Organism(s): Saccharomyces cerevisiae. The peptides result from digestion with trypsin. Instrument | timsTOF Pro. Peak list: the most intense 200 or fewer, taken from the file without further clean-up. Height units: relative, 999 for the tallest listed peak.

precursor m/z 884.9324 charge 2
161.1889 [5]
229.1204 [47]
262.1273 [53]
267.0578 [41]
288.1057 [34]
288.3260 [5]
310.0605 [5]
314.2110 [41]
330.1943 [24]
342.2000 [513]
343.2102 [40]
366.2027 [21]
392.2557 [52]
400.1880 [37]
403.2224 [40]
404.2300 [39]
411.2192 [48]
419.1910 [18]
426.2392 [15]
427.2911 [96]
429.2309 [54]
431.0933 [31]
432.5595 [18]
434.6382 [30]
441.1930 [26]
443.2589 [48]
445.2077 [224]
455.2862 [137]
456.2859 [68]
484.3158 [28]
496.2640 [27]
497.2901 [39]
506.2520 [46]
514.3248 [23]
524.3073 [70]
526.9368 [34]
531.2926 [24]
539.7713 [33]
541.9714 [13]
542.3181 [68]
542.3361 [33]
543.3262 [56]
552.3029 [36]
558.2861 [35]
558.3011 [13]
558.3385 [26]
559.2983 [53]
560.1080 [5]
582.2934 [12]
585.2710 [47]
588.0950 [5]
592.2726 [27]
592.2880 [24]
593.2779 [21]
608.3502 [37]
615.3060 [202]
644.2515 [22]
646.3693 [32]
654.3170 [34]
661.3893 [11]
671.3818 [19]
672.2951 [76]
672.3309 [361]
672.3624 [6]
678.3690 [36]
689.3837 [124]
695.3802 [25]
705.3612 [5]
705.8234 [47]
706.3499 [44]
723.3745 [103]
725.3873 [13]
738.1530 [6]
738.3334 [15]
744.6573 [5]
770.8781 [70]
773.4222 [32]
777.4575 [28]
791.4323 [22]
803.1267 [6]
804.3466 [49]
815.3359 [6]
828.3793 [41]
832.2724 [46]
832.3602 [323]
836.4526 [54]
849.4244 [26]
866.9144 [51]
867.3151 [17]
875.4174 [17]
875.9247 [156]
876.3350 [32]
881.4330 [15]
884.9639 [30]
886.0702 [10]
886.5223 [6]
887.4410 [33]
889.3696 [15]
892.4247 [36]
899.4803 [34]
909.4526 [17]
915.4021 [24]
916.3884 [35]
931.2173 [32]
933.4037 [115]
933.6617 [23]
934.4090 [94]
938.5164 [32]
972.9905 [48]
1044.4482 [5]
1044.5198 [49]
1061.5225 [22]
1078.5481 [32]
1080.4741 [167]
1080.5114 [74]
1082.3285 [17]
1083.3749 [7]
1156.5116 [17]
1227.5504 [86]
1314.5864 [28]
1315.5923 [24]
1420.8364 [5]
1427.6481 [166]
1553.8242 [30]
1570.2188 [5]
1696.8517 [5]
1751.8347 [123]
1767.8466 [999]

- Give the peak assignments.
  b3+ at 342.2000, y6+ at 672.3309, y7+ at 832.3602, y5+ at 615.3060, y9+ at 1080.4741, y12+ at 1427.6481, prec-H2O++ at 875.9247, b4+ at 455.2862, b6+ at 689.3837, y8+ at 933.4037, a4+ at 427.2911, y8+ isotope at 934.4090, y10+ at 1227.5504, y13++ at 770.8781, b5-H2O+ at 524.3073, b4+ isotope at 456.2859, b5+ at 542.3181, DLIS internal at 429.2309, b7+ at 836.4526, b2+ at 229.1204, y12-NH3++ at 705.8234, a3+ at 314.2110, y14++ at 828.3793, y3+ at 403.2224, y8-NH3+ at 916.3884, y6-H2O+ at 654.3170, y11+ at 1314.5864, PDEV internal at 441.1930, y8-H2O+ at 915.4021, y11+ isotope at 1315.5923, a5+ at 514.3248, b6-H2O+ at 671.3818, a6+ at 661.3893, y7-NH3+ at 815.3359

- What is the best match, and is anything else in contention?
  LDLISFFTC(cam)GPDEVR
Match probability: 0.99
Alternatives: none

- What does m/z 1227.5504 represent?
  m/z 1227.5504 = y10+; the last 10 residues (FFTCGPDEVR), charge 1+.

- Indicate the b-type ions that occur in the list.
  b2, b3, b4, b5, b6 and b7.

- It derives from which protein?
  Obg-like ATPase 1 (OLA1, P38219), residues 305 to 319.